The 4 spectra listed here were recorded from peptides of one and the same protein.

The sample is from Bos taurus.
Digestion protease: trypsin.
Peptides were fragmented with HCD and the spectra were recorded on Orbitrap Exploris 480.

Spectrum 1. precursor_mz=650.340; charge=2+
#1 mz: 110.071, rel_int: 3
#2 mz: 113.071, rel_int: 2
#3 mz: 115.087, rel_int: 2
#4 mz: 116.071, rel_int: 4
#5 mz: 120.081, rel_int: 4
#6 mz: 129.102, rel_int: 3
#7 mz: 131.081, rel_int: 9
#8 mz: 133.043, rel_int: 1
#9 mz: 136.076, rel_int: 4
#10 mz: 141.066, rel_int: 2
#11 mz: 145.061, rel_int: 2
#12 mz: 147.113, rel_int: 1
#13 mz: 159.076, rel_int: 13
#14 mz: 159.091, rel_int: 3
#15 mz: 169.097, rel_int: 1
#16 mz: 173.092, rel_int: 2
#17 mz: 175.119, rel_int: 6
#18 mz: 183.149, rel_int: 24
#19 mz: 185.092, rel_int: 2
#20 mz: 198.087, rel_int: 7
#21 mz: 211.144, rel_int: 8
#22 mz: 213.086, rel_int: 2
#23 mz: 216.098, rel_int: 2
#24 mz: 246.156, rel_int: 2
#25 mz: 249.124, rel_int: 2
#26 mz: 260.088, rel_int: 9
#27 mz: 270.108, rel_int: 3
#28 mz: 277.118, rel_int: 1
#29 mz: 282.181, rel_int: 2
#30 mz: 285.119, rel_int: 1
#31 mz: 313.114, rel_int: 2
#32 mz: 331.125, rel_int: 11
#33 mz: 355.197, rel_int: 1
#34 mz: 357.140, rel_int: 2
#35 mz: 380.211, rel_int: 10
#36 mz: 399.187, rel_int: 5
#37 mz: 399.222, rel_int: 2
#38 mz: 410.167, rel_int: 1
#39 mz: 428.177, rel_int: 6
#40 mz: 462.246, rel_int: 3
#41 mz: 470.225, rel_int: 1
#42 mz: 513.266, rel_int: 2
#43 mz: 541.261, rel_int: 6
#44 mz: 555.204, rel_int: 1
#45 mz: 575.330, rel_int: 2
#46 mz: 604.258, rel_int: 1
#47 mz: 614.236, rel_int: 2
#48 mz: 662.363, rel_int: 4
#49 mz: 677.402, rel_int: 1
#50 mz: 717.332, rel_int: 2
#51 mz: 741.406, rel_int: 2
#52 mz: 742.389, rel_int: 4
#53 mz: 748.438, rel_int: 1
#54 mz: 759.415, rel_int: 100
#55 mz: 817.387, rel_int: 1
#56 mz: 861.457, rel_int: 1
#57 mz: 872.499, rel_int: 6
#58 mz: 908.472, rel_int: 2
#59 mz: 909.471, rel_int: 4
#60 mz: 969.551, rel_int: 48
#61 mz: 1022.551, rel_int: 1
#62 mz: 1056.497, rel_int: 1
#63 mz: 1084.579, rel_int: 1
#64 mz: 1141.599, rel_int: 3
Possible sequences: {"ASGDPIPSITWR": "99%"}
Fragment matches:
a2: 131.081
b2-18: 141.066
int. SG: 145.061
b2: 159.076
W immonium: 159.091
y1: 175.119
int. PI-28: 183.149
int. PS: 185.092
b3-18: 198.087
int. PI: 211.144
int. DP: 213.086
b3: 216.098
int. SGD: 260.088
int. GDP: 270.108
b4-18: 313.114
b4: 331.125
int. SGDP: 357.140
y6^2: 380.211
int. PSIT: 399.222
b5-18: 410.167
b5: 428.177
y3: 462.246
a6: 513.266
b6: 541.261
y4: 575.330
y5: 662.363
y6-18: 741.406
y6-17: 742.389
y6: 759.415
y7: 872.499
y8: 969.551
y9: 1084.579
y10: 1141.599

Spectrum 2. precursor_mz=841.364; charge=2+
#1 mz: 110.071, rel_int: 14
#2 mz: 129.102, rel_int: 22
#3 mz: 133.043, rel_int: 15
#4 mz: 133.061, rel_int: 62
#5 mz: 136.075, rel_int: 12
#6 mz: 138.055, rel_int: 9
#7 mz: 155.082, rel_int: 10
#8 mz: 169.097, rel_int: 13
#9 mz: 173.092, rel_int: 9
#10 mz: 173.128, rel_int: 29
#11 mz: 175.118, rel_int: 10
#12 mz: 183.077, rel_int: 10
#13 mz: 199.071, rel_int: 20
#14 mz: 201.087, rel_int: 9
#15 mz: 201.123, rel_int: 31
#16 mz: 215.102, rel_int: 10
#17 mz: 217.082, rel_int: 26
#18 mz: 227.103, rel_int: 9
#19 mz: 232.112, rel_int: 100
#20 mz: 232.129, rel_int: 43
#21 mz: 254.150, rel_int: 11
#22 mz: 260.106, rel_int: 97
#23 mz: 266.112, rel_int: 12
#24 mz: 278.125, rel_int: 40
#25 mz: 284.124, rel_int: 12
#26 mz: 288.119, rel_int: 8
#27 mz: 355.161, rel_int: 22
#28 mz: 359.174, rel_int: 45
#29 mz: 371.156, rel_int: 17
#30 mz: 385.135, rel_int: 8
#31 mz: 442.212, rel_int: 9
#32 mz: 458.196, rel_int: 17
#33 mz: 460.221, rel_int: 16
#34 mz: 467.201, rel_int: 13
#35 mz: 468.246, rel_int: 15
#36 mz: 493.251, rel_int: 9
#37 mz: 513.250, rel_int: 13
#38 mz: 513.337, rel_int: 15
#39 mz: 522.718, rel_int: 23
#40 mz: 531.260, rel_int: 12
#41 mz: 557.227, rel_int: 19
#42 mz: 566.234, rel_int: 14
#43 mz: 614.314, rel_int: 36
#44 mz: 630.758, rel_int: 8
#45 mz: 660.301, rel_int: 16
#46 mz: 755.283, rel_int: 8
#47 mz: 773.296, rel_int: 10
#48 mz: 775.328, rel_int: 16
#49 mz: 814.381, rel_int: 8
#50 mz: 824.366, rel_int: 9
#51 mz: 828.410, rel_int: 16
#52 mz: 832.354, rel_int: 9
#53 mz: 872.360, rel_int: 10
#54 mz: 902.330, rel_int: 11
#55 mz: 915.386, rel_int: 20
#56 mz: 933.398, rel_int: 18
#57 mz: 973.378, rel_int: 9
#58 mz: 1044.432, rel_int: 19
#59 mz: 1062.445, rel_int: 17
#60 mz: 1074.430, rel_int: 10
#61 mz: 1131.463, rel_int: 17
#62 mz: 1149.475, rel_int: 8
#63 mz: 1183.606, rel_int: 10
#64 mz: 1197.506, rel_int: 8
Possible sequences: {"C[+57.0215]VVTAEDGTESEATVN": "99%"}
Fragment matches:
a1: 133.043
y1: 133.061
int. TA-18: 155.082
int. TA: 173.092
int. VT-28: 173.128
int. AE-18: 183.077
int. ES-18: 199.071
int. AE: 201.087
int. VT: 201.123
y2-17: 215.102
int. ES: 217.082
a2: 232.112
y2: 232.129
b2: 260.106
int. GTE: 288.119
b3: 359.174
b4-18: 442.212
b4: 460.221
b5-18: 513.250
b5: 531.260
b6: 660.301
b7: 775.328
b8: 832.354
b9-18: 915.386
b9: 933.398
b10-18: 1044.432
b10: 1062.445
b11-18: 1131.463
b11: 1149.475

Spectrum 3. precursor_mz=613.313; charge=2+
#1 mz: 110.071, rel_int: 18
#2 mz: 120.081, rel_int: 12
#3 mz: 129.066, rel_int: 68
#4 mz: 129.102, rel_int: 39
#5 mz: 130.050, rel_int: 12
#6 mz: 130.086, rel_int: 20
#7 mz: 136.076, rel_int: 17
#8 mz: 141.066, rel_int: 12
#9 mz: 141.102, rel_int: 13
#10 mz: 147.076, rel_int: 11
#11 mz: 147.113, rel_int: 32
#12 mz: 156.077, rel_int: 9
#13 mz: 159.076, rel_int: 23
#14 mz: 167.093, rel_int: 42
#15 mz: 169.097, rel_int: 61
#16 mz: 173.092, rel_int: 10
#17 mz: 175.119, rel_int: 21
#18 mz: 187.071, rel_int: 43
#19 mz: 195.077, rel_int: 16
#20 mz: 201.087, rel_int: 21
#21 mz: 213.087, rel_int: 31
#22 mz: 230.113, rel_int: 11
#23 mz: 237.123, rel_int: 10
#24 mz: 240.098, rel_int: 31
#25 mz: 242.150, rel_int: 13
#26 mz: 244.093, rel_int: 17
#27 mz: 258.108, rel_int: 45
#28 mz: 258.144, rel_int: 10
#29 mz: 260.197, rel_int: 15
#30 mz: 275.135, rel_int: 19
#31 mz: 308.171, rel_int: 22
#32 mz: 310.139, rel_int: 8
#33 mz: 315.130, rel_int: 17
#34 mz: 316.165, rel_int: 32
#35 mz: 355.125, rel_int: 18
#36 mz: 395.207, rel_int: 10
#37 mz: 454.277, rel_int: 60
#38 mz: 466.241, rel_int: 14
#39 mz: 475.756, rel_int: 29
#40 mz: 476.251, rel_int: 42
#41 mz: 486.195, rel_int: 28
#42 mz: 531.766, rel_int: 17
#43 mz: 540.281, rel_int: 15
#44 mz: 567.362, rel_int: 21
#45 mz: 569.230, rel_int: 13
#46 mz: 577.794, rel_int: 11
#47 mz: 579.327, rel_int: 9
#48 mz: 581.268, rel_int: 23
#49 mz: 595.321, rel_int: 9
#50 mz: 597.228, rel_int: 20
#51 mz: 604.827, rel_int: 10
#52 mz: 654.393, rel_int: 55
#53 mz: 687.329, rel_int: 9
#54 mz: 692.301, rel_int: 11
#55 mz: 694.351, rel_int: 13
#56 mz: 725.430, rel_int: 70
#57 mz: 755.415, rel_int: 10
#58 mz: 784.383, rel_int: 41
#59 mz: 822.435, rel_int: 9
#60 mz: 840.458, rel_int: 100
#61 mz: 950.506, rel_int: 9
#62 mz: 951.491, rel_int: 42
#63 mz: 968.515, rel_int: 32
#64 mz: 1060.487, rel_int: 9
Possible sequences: {"AGEQDASIH[+57.0215]LK": "90%"}
Fragment matches:
H immonium: 110.071
b2: 129.066
y1-18: 129.102
y1-17: 130.086
int. AS-18: 141.066
y1: 147.113
int. AS: 159.076
int. GE: 187.071
a3: 230.113
b3-18: 240.098
int. QD: 244.093
b3: 258.108
y2: 260.197
int. IH[+57.0215]: 308.171
int. GEQ: 315.130
y3: 454.277
int. ASIH[+57.0215]: 466.241
y8-18^2: 475.756
y8-17^2: 476.251
y9-18^2: 540.281
y4: 567.362
y10^2: 577.794
y5: 654.393
y6: 725.430
y7: 840.458
y8-18: 950.506
y8-17: 951.491
y8: 968.515

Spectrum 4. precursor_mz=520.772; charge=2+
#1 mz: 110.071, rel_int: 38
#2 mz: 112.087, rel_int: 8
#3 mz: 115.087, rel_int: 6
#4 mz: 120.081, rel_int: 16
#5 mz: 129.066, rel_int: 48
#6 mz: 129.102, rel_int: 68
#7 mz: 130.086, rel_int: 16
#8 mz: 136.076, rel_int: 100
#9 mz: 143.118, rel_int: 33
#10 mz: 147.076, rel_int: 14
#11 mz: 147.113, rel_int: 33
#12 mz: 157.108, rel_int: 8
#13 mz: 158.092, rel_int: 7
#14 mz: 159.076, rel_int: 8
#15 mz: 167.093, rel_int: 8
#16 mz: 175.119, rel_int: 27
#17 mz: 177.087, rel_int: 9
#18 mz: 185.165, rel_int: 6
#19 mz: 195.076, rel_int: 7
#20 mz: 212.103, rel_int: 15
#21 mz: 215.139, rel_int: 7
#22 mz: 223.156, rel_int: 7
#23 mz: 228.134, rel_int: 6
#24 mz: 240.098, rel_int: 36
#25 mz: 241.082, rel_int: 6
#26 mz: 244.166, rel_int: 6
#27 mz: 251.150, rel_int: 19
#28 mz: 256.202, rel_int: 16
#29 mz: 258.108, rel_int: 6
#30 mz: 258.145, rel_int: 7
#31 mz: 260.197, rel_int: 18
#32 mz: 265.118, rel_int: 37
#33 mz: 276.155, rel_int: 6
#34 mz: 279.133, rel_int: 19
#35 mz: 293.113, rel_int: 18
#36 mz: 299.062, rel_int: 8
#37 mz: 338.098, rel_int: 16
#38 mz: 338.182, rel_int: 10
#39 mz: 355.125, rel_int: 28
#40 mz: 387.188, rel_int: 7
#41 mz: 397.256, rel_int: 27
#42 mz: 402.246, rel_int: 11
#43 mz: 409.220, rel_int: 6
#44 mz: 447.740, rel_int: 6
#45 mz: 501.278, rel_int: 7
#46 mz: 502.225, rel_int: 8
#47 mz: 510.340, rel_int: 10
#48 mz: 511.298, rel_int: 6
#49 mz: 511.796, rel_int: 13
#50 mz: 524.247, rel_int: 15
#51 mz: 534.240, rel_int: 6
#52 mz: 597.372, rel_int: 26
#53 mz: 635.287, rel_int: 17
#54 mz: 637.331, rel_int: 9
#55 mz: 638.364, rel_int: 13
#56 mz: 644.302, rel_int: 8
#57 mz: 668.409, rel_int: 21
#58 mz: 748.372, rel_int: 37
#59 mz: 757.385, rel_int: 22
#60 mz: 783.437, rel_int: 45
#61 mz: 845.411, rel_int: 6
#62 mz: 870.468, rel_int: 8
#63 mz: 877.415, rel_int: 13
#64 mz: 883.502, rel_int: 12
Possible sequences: {"EQDASIHLK": "99%"}
Fragment matches:
H immonium: 110.071
y1-18: 129.102
y1-17: 130.086
y1: 147.113
b2-18: 240.098
b2-17: 241.082
b2: 258.108
y2: 260.197
int. SIH: 338.182
b3-18: 355.125
int. DASI: 387.188
y3: 397.256
int. ASIH: 409.220
y8-17^2: 447.740
y4: 510.340
y5: 597.372
y6: 668.409
y7: 783.437

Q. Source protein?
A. Neural cell adhesion molecule 1 (NCAM1, P31836).

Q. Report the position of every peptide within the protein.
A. CVVTAEDGTESEATVN (96-111), AGEQDASIHLK (292-302), EQDASIHLK (294-302), ASGDPIPSITWR (330-341).

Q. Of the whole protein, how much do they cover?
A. 5% of the sequence (39 out of 853 residues).